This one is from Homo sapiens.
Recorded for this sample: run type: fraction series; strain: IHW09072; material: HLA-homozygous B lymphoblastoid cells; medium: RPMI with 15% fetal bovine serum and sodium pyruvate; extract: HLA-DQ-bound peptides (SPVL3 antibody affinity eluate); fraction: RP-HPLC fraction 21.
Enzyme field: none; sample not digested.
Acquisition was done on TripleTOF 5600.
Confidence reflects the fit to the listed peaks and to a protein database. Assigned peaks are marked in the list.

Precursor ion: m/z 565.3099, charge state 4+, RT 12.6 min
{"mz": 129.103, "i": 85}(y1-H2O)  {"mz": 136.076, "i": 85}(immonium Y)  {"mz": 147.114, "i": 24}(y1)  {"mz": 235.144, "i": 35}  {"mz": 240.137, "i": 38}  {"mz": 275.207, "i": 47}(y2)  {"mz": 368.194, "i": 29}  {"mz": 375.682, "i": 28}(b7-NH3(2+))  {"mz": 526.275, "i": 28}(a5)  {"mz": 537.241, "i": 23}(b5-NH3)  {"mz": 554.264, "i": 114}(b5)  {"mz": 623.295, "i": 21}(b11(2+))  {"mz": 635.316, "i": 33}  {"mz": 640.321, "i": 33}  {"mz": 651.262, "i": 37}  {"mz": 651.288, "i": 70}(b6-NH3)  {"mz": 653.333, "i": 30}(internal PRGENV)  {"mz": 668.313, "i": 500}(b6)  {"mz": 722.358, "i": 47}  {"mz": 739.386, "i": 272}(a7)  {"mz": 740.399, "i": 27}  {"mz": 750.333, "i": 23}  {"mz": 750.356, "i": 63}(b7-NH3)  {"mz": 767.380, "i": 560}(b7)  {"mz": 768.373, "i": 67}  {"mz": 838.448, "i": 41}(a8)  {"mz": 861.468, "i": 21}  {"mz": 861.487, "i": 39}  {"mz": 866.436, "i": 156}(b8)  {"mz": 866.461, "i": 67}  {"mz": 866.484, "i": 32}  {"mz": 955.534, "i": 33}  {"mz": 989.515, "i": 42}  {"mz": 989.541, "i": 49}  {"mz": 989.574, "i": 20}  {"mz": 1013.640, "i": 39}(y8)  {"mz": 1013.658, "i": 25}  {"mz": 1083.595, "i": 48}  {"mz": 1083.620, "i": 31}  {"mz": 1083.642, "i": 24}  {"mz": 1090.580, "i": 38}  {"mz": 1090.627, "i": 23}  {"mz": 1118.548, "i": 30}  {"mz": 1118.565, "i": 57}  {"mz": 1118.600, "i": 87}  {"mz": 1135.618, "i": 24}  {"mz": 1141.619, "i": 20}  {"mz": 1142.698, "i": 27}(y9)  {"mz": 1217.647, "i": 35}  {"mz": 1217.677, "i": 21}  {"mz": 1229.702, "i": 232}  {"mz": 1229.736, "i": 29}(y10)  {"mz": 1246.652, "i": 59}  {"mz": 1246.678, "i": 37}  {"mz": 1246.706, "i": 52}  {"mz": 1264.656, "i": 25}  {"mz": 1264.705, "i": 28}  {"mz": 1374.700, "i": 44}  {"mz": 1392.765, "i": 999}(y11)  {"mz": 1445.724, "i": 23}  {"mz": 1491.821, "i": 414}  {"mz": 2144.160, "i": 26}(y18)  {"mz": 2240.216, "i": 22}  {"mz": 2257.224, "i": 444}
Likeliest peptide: NPRGENVVYSEVRIIQEKK (prob. 99%)
Elemental formula: C98H164N30O31; Mass error: -3.3 ppm; Matched intensity: 56%; Precursor neutral mass: 2257.210 Da